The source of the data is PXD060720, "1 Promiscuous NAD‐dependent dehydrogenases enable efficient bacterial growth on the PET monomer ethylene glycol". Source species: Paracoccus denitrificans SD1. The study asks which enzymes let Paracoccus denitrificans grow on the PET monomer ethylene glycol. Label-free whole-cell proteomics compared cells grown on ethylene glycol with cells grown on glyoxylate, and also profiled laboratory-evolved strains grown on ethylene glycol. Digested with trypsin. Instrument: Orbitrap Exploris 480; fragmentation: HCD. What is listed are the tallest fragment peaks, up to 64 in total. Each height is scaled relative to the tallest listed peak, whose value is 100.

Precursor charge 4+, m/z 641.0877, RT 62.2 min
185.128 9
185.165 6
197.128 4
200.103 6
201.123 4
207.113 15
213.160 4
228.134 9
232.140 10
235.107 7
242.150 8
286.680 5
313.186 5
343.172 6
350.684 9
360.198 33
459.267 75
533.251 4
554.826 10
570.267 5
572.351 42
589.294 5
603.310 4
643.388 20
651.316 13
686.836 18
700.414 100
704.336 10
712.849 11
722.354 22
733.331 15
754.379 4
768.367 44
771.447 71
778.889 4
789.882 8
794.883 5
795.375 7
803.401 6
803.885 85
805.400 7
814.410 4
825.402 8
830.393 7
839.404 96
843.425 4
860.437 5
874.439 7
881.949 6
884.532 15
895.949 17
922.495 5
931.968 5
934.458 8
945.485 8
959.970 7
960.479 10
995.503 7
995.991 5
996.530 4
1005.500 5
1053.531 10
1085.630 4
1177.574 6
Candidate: AYPTHYPPHITEQAAIAGALVQGR (99%)
Error: +1.2 ppm
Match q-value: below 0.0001
Observed mass: 2560.322 Da
Peak identities:
m/z 185.13: internal AI
m/z 185.17: internal LV-CO
m/z 200.10: internal QA
m/z 207.11: a2
m/z 213.16: internal LV
m/z 228.13: internal VQ
m/z 232.14: y2
m/z 235.11: b2
m/z 242.15: internal IAG
m/z 286.68: y5++
m/z 313.19: internal AIAG
m/z 343.17: y3-NH3
m/z 360.20: y3
m/z 459.27: y4
m/z 570.27: b5
m/z 572.35: y5
m/z 589.29: b10++
m/z 643.39: y6
m/z 700.41: y7
m/z 704.34: b12++
m/z 733.33: b6
m/z 768.37: b13++
m/z 771.45: y8
m/z 794.88: b14-H2O++
m/z 795.38: b14-NH3++
m/z 803.89: b14++
m/z 839.40: b15++
m/z 884.53: y9
m/z 895.95: b16++
m/z 959.97: b18++
m/z 960.48: b18++ isotope
m/z 995.50: b19++
m/z 996.53: y19++
m/z 1177.57: b10